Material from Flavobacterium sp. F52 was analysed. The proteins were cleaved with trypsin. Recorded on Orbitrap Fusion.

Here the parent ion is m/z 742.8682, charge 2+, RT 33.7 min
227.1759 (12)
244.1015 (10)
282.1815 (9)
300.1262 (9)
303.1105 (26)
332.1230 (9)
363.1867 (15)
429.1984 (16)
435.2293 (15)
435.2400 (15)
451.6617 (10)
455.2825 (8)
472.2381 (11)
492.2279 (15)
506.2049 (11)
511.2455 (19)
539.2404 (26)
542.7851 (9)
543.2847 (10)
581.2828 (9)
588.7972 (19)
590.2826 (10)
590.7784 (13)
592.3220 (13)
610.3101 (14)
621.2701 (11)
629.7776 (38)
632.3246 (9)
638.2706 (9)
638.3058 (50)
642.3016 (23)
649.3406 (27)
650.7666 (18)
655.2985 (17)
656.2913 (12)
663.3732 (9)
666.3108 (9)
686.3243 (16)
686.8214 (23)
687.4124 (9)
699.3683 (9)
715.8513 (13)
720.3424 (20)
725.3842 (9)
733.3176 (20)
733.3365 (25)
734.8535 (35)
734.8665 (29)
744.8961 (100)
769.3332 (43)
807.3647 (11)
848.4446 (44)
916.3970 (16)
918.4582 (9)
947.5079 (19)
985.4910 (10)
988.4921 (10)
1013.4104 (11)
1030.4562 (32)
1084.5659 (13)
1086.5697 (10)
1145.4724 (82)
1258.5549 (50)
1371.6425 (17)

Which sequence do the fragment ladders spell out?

The precursor at m/z 742.8682 with charge 2+ has a neutral mass of 1483.722 Da.

For the y series, read from the C-terminus and start from water plus a proton (19.018):
y 363.1867: +344.1689 = a gap (residues unknown)
y 492.2279: +129.0412 = E
y 655.2985: +163.0706 = Y
y 769.3332: +114.0347 = N
y 916.3970: +147.0638 = F
y 1030.4562: +114.0592 = N
y 1145.4724: +115.0162 = D
y 1258.5549: +113.0825 = L/I
y 1371.6425: +113.0876 = L/I
Intact peptide (MH+) less the final y ion: 113.09 = L/I

b series, reading in from the N-terminus, initial value a proton (1.007):
b2 227.1759: +226.1686 = maybe L/I + L/I
b4 455.2825: +228.1066 = possibly D + L/I, or E + V, or M + P

Partial sequence: LLLDNFNYE{344.1689}. Read L as L or I.

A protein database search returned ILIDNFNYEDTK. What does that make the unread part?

344.1689 = DTK (calculated 344.170)
The whole peptide comes to 1483.719 Da, against 1483.722 measured.

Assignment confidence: 0.99
Ions assigned:
y3: 363.1867
y4: 492.2279
y5: 655.2985
y6: 769.3332
y7: 916.3970
y8: 1030.4562
y9: 1145.4724
y10: 1258.5549
y10++: 629.7776
y11: 1371.6425
y11++: 686.3243
b2: 227.1759
b4: 455.2825
y5-NH3: 638.2706
y8-NH3: 1013.4104
y10-NH3++: 621.2701
b6-NH3: 699.3683
y11++ isotope: 686.8214
Looks chimeric with: GMNVHVWLNPYR, charge 2, m/z 743.37; its peaks: b3 303.1105, b5 539.2404, b6 638.3058, y6 848.4446, y7 947.5079, y8 1084.5659